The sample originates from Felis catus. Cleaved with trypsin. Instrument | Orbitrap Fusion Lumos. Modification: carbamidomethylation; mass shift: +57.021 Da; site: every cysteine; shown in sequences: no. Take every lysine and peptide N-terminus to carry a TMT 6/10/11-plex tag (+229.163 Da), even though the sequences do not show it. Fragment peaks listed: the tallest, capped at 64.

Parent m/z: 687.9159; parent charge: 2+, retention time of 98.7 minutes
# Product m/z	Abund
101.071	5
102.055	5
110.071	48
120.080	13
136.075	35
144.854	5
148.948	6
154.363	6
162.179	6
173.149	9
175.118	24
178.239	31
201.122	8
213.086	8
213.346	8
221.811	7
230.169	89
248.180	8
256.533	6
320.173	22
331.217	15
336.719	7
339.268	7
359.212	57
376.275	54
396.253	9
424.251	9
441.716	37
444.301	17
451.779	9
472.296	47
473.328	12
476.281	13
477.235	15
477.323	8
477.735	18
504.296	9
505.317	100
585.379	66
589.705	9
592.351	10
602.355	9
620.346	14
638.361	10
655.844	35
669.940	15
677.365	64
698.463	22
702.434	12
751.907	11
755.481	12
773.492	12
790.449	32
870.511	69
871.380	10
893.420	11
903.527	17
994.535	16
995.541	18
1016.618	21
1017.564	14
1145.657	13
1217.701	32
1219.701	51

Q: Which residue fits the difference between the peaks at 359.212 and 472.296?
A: The residue matching the gap of 113.084 is leucine or isoleucine (L/I), residue mass 113.084.

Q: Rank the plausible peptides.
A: ELLIGN[+0.9840]EK - very high

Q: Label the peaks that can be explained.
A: 102.055 is E immonium, 230.169 is cleaved tag, 331.217 is a1+, 359.212 is b1+, 376.275 is y1+, 444.301 is a2+, 472.296 is b2+, 505.317 is y2+, 585.379 is b3+, 620.346 is y3+, 677.365 is y4+, 698.463 is b4+, 755.481 is b5+, 790.449 is y5+, 870.511 is b6+, 903.527 is y6+, 1016.618 is y7+

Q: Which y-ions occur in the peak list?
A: y1, y2, y3, y4, y5, y6 and y7.

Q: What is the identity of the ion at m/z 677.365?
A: You are looking at y4+ at m/z 677.365, which corresponds to the last 4 residues (GNEK), charge 1+.

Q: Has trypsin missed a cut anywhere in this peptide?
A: Missed cleavages: none.